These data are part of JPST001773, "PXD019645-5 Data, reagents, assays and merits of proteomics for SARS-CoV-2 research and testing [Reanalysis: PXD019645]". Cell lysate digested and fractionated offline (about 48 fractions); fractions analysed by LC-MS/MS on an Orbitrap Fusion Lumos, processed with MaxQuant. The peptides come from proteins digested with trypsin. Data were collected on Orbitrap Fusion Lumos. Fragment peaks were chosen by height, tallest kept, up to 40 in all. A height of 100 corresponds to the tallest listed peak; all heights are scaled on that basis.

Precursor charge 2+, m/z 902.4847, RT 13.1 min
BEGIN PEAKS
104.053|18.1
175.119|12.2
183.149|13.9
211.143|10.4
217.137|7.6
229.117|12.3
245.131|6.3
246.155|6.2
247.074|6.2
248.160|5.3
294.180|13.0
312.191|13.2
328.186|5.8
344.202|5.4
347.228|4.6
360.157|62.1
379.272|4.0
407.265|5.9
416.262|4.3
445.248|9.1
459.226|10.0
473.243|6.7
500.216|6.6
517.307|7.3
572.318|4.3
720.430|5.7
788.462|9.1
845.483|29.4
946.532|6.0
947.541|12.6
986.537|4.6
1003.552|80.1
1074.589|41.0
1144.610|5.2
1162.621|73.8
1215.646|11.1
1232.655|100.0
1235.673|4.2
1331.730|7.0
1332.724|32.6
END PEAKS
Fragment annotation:
- y1 +R, 175.119
- y2 +A, 246.155
- y4 +GI, 416.262
- y5 +T, 517.307
- y8 +GTI, 788.462
- y9 +G, 845.483
- y10 +T, 946.532
- y11 +G, 1003.552
- y12 +A, 1074.589
- y14 +AS, 1232.655
- y15 +V, 1331.730
- b2 +LD, 229.117
- b3 +M, 360.157
- b4 +L, 473.243
- a4, 445.248
- int ML-CO, 217.137
- int ML, 245.131
- int DM, 247.074
- int MLV, 344.202
- int DMLV, 459.226
- immonium M, 104.053
Candidate: LDMLVASAGTGGTITGIAR
Conf.: 99%
PTMs: none
Chemical formula: C76H134N22O26S
Share of listed intensity explained: 65%
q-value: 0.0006